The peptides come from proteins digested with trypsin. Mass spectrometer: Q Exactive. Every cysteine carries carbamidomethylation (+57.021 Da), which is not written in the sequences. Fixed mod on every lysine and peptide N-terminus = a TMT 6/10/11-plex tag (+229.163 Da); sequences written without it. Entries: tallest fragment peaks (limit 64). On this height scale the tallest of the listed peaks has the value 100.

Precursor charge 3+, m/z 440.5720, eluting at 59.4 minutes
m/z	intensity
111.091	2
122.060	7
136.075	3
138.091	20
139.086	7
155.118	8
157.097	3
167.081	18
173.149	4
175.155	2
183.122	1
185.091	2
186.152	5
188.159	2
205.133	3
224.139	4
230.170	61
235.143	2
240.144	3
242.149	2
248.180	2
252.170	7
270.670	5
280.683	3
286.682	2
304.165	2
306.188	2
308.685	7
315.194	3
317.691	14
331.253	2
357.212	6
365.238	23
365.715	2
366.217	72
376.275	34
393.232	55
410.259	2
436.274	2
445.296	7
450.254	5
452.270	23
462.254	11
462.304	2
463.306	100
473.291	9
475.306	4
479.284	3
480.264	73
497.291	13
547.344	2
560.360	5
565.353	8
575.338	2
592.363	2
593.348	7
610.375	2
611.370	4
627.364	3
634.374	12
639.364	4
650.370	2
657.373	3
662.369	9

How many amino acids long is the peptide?
7 residues in total.

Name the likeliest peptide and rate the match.
YSLS(ph)PSK (confidence 99%)

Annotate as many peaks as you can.
y1	376.275
y2	463.306
y3	560.360
y3(2+)	280.683
b1	393.232
b2	480.264
b3	593.348
y2-H2O	445.296
y4-H3PO4(2+)	315.194
b2-H2O	462.254
b3-H2O	575.338
b4-H3PO4	662.369
a1	365.238
a2	452.270
a3	565.353
int PS-CO	157.097
int PS-H2O	167.081
int PS	185.091
Imm-Y	136.075
cleaved tag	230.170

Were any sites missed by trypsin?
Missed sites: 0.

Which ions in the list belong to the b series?
b1, b2 and b3.

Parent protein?
RANBP2-like and GRIP domain-containing protein 1 (RGPD1, P0DJD0), residues 776 to 782; number of other genes with the same peptide: 7.